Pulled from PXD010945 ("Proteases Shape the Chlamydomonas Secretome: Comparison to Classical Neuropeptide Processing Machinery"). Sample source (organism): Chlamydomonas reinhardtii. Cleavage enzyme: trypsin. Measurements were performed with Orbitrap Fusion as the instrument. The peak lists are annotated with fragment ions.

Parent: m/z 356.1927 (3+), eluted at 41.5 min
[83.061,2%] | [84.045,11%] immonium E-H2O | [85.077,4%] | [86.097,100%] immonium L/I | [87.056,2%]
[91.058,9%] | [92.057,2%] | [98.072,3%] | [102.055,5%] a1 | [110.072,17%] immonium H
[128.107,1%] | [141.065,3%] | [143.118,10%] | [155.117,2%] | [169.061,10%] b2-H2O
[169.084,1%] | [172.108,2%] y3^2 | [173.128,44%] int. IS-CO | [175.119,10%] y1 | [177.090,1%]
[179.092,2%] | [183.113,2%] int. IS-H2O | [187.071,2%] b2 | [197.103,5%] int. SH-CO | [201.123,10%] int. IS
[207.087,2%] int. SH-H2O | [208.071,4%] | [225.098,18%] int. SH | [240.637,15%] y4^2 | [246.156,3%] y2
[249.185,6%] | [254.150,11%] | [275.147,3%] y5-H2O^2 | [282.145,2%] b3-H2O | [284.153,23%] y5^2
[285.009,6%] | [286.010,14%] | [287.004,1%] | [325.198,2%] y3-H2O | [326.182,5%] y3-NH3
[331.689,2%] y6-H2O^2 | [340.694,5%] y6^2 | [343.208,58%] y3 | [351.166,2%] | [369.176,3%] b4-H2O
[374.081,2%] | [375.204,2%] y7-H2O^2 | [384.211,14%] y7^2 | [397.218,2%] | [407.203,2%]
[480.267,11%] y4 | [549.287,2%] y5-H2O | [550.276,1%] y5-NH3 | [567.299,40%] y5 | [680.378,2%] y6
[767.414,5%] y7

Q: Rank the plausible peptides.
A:
1. EGISISHPAR [0.99]

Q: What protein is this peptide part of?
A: Magnesium-chelatase subunit ChlI, chloroplastic (CHLI, Q94FT3), residues 243 to 252; the same sequence is also encoded elsewhere (other genes: 1).